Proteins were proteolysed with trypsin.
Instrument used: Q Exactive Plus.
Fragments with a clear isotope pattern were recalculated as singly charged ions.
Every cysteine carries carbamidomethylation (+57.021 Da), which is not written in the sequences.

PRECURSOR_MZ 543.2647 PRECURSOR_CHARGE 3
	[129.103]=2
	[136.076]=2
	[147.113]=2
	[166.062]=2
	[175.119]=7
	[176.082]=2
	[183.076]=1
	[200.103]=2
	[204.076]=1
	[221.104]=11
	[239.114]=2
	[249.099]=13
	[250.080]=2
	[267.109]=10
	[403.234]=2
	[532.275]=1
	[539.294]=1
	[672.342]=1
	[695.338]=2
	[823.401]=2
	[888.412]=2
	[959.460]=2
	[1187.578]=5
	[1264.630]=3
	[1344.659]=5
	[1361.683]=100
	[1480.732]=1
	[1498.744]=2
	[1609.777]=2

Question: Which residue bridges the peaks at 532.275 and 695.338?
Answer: Spacing 163.063 -> tyrosine (Y), residue mass 163.063.

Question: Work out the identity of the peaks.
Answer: {"175.12": "y1", "403.23": "y3", "532.28": "y4", "695.34": "y5", "823.40": "y6", "1264.63": "y10", "1361.68": "y11", "1498.74": "y12", "267.11": "b2", "1344.66": "y11-NH3", "672.34": "y11-H2O^2+", "1480.73": "y12-H2O", "249.10": "b2-H2O", "239.11": "a2", "539.29": "int(PGRVE)", "136.08": "imm(Y)"}

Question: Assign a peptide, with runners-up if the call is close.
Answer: EHPGRVEQYELDR
Confidence in the match: very strong, 99%

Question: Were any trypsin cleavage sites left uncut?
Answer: 1, after R5.